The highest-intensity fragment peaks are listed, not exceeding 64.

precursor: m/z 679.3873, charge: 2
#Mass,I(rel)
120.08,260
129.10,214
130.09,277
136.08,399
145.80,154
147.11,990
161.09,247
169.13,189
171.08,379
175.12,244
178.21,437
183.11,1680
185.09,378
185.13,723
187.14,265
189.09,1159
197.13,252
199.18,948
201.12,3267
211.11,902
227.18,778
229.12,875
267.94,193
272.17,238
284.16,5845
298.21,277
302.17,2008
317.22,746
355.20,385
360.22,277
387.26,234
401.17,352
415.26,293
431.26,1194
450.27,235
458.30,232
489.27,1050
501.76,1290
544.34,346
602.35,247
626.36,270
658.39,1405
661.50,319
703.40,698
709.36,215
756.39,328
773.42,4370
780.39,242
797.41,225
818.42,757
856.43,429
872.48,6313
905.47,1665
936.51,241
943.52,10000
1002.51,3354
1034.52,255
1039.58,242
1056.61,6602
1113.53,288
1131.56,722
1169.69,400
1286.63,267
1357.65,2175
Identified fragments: 943.52 -> y9; 1056.61 -> y10; 872.48 -> y8; 284.16 -> b3-H2O; 773.42 -> y7; 302.17 -> b3; 658.39 -> y6; 431.26 -> y4; 189.09 -> b2; 147.11 -> y1; 199.18 -> int(IL-CO); 227.18 -> int(IL); 317.22 -> y3; 185.13 -> int(LA); 1169.69 -> y11; 171.08 -> b2-H2O; 544.34 -> y5; 756.39 -> y7-NH3; 415.26 -> b4; 298.21 -> int(ILA); 130.09 -> y1-NH3; 161.09 -> a2; 1039.58 -> y10-NH3; 387.26 -> a4; 129.10 -> y1-H2O
Possible identities:
1. STILAVDNLNGIK	very strong
Calculated mass: 1356.7613 Da; Precursor mass error: -0.9 ppm; Explained intensity: 64%; Source protein: RNA-binding motif protein, X-linked 2 (LOC113500693, A0A7E5W9Q5); Species: Trichoplusia ni; Measured neutral mass: 1356.760 Da; Order not shown by the fragments: S1-T2, G11-I12

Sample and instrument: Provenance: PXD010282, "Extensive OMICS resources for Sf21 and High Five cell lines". Species in the dataset: Spodoptera frugiperda and Trichoplusia ni. Conditions of this sample: strain: High Five; material: cells; extract: tryptic peptides, high pH reversed-phase prefractionated; method: MaxQuant Andromeda peak list, HCD FTMS. The proteins were cleaved with trypsin. Multiply charged fragments may be listed at their singly charged m/z, since the data were charge-deconvoluted.